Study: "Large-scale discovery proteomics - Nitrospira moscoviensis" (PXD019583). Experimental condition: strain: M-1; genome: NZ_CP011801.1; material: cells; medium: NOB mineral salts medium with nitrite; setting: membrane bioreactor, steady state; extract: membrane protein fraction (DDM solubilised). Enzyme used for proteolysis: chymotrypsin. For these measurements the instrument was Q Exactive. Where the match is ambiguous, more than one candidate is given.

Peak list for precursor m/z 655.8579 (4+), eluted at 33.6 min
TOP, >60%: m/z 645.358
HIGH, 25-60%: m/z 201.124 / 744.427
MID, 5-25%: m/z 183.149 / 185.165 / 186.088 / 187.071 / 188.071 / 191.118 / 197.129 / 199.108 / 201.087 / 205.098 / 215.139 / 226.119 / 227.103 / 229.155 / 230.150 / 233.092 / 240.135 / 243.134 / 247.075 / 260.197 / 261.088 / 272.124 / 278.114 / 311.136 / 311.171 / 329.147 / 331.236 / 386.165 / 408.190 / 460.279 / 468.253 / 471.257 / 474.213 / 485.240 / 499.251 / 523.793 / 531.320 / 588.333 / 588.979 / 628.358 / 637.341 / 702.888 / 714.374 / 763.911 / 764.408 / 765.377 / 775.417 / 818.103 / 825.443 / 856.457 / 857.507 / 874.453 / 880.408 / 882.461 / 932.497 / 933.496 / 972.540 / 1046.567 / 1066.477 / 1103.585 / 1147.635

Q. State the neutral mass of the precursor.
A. 2619.402 Da. Working: subtract the proton mass 1.00728 from the m/z, then multiply by 4.

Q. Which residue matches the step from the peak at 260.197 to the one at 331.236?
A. The residue matching the gap of 71.039 is alanine (A), residue mass 71.037.

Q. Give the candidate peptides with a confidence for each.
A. YNKTRQAAITKELMDIVGGAEALK (0.99)

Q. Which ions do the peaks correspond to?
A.
  645.358 y7
  744.427 y8
  882.461 b15^2
  1046.567 b9
  243.134 internal EL
  260.197 y2
  588.333 y6
  331.236 y3
  702.888 b12^2
  215.139 internal IT
  933.496 b8
  972.540 y10
  857.507 y9
  197.129 internal IT-H2O
  230.150 internal KT
  460.279 y4
  201.087 internal AE
  1103.585 y11
  278.114 b2
  1147.635 b10
  523.793 b9^2
  186.088 internal GGA
  261.088 b2-NH3
  531.320 y5
  272.124 internal AEA
  247.075 internal MD
  825.443 b23^3
  329.147 internal GAEA

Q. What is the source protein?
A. ATP synthase gamma chain (atpG, A0A0K2G6Y5), residues 269 to 292.

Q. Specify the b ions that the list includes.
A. b2, b8, b9, b10, b12, b15 and b23.

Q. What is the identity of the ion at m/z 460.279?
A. You are looking at y4 at m/z 460.279, which corresponds to the last 4 residues (EALK), charge 1+.